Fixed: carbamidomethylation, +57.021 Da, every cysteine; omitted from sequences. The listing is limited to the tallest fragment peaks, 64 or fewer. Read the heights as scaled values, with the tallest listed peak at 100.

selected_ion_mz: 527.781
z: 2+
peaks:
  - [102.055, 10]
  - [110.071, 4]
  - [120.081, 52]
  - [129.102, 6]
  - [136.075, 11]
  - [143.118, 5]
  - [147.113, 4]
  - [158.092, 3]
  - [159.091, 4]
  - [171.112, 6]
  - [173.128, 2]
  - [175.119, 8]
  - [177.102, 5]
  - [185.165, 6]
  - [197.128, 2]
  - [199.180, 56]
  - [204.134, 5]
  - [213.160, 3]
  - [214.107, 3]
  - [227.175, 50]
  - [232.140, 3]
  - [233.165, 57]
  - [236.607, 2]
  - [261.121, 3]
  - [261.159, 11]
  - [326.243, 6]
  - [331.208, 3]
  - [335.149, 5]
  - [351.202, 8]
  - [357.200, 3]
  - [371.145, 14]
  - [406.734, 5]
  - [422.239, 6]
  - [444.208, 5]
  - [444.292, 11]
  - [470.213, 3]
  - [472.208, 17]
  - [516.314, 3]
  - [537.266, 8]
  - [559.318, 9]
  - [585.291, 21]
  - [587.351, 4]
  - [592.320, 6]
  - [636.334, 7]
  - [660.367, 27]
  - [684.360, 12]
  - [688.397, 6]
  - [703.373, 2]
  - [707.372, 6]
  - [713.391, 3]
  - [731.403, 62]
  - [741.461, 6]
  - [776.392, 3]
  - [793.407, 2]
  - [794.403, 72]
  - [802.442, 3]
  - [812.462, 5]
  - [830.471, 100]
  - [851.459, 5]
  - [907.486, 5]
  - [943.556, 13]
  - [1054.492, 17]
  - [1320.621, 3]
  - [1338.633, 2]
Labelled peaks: 147.113 y1+ +K | 204.134 y2+ +G | 351.202 y3+ +F | 422.239 y4+ +A | 537.266 y5+ +D | 636.334 y6+ +V | 707.372 y7+ +A | 794.403 y8+ +S | 907.486 y9+ +I | 261.159 b2+ +FI | 129.102 y1-H2O+ | 776.392 y8-H2O+ | 233.165 a2+ | 120.081 imm. F
Top candidate: FISAVDAFGK
Est. probability: 99%
Modified residues: none | Formula: C50H75N11O14 | Calculated monoisotopic mass: 1053.5495 Da | Matched intensity: 30% | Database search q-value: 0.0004 | Order not shown by the fragments: none

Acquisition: Organism of origin: Nicotiana benthamiana. Sample conditions: material: leaf nuclear fractions and isolated Cajal bodies; extract: fluorescence-activated sorted nuclei and particles, crosslink reversed; method: label-free, Orbitrap Exploris 480, top20 HCD; pooled peak list. Digest: trypsin. Fragment m/z values are singly charged equivalents where a charge could be assigned, and as recorded otherwise.